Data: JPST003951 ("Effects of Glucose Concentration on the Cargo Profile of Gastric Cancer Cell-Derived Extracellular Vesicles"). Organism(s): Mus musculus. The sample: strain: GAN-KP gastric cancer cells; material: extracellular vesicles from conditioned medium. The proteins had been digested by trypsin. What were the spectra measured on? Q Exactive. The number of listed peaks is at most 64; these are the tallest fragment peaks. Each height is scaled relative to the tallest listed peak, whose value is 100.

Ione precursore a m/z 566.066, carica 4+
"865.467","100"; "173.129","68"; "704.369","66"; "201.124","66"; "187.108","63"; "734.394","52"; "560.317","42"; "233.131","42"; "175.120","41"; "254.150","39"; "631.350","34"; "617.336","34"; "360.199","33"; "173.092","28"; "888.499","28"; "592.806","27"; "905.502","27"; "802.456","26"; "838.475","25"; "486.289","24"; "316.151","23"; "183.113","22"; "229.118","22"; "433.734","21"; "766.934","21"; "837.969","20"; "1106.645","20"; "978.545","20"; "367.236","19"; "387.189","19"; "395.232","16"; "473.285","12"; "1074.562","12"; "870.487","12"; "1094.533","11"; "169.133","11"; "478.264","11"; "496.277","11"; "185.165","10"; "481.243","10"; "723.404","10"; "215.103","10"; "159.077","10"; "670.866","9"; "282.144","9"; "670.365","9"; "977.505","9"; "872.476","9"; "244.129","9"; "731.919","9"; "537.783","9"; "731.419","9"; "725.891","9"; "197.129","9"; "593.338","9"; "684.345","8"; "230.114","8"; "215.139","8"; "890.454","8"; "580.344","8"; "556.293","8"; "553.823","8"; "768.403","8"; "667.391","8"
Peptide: ASIDVTAAAQNIKLPHAGTQVR
Match confidence: very strong, 99%
Elemental formula: C97H165N31O31; Share of listed intensity explained: 38%; Bonds covered: 15 of 21; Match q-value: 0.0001; Measured neutral mass: 2260.235 Da
Fragment assignments: 159.077 b2 | 175.120 y1 | 230.114 AGT internal | 244.129 TAA internal | 254.150 b3-H2O | 316.151 SID internal | 387.189 b4 | 553.823 y10^2 | 560.317 y5 | 631.350 y6 | 667.391 y12^2 | 731.419 y13^2 | 731.919 y13^2 M+1 | 766.934 y14^2 | 768.403 y7 | 802.456 y15^2 | 837.969 y16^2 | 838.475 y16^2 M+1 | 865.467 y8 | 888.499 y17^2 | 978.545 y9 | 1106.645 y10